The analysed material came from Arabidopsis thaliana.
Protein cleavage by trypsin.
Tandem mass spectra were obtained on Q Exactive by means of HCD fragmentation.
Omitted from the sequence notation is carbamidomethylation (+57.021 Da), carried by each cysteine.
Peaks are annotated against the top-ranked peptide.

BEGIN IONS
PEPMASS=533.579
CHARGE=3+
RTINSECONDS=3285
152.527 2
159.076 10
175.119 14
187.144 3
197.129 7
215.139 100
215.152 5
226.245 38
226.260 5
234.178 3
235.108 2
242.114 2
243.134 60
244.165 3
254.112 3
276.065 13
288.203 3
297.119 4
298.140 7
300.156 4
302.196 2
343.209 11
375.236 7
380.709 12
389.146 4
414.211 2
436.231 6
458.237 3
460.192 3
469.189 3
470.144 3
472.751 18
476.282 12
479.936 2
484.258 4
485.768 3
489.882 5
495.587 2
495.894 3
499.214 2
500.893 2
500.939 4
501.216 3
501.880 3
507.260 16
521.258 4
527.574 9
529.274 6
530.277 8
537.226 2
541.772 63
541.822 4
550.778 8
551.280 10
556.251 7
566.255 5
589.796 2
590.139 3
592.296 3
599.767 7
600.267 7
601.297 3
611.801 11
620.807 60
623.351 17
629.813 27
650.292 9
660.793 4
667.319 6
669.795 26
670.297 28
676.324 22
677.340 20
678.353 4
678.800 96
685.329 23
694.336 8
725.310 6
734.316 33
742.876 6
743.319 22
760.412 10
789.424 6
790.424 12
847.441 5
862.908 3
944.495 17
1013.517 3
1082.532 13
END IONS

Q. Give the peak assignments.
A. 175.12 is y1+ | 288.20 is y2+ | 375.24 is y3+ | 476.28 is y4+ | 623.35 is y5+ | 760.41 is y6+ | 380.71 is y6++ | 847.44 is y7+ | 944.50 is y8+ | 472.75 is y8++ | 556.25 is y9++ | 599.77 is y10++ | 650.29 is y11++ | 678.80 is y12++ | 743.32 is y13++ | 243.13 is b2+ | 300.16 is b3+ | 1013.52 is y9-H3PO4+ | 507.26 is y9-H3PO4++ | 550.78 is y10-H3PO4++ | 601.30 is y11-H3PO4++ | 629.81 is y12-H3PO4++ | 669.80 is y12-H2O++ | 694.34 is y13-H3PO4++ | 734.32 is y13-H2O++ | 215.14 is a2+ | 527.57 is p-H2O+++ | 159.08 is internal GT | 551.28 is y10-H3PO4++ 13C | 600.27 is y10++ 13C | 670.30 is y12-H2O++ 13C

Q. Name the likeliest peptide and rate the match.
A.
- LEGTSS[Phospho]PSHFTSLR, 99%